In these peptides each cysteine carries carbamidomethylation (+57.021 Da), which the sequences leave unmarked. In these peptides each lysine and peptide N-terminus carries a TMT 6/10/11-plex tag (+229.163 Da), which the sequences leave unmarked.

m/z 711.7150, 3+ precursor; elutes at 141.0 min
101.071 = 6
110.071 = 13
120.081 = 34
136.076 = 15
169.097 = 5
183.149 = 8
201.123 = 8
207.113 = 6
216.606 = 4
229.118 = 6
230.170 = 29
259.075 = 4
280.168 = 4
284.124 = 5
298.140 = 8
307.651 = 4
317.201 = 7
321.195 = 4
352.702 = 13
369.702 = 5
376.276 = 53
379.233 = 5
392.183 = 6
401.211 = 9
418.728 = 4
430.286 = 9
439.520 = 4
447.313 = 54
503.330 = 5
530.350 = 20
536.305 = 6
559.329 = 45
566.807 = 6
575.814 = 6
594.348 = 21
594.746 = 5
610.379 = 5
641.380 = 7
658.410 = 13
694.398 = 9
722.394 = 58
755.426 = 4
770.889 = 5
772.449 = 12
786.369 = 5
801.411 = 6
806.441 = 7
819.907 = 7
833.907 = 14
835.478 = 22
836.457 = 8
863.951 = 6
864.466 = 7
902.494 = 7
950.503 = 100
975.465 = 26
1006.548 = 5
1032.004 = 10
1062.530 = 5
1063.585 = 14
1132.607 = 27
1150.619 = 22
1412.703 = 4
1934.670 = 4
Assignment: SLEYLDLSFNQM(ox)AK
Probability correct: 0.98
Other contenders: n/a
Modifications: oxidation on M12 | Mass error: +0.1 ppm | Matched intensity: 70% | Protein: Lumican (LUM, A0ABI7X631) | Precursor neutral mass: 2132.123 Da | Order not shown by the fragments: N10-Q11
Ions assigned: 376.276 = y1; 447.313 = y2; 594.348 = y3; 836.457 = y5; 418.728 = y5(2+); 317.201 = b1; 430.286 = b2; 559.329 = b3; 722.394 = b4; 835.478 = b5; 950.503 = b6; 1063.585 = b7; 1150.619 = b8; 530.350 = y3-64; 658.410 = y4-64; 772.449 = y5-64; 1006.548 = y7-64; 1132.607 = b8-18; 694.398 = a4; 201.123 = LS internal; 229.118 = LD internal; 392.183 = YLD internal; 101.071 = imm(Q); 120.081 = imm(F); 136.076 = imm(Y); 230.170 = cleaved tag

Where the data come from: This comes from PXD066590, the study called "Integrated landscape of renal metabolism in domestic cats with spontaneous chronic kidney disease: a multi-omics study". The sample derives from Felis catus. Sample conditions: material: kidney medulla. The protease used was trypsin. Source instrument: Orbitrap Fusion Lumos.